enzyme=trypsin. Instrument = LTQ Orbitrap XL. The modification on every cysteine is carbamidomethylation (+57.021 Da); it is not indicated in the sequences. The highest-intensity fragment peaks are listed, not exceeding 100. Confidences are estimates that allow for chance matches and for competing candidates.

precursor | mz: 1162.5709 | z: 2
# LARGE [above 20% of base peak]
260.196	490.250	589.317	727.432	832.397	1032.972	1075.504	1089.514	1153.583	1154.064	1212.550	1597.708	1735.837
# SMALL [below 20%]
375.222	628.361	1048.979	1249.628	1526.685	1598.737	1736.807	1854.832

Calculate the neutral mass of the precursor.
First m/z − 1.00728, then × 2: 2323.127 Da.

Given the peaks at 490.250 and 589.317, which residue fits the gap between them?
It works out to 99.067, which fits valine (V) (residue mass 99.068).

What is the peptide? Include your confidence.
KVLESAVANAEHNEGADVDDLK - confident, 99%

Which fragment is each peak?
- 260.196: y(2)
- 375.222: y(3)
- 490.250: y(4)
- 589.317: y(5)
- 832.397: y(8)
- 1075.504: y(10)
- 1212.550: y(11)
- 1526.685: y(14)
- 1597.708: y(15)
- 1854.832: y(18)
- 1048.979: y(20) 2+
- 628.361: b(6)
- 727.432: b(7)
- 1735.837: b(17)
- 1032.972: b(20) 2+
- 1089.514: b(21) 2+
- 1153.583: precursor-H2O 2+
- 1154.064: precursor-NH3 2+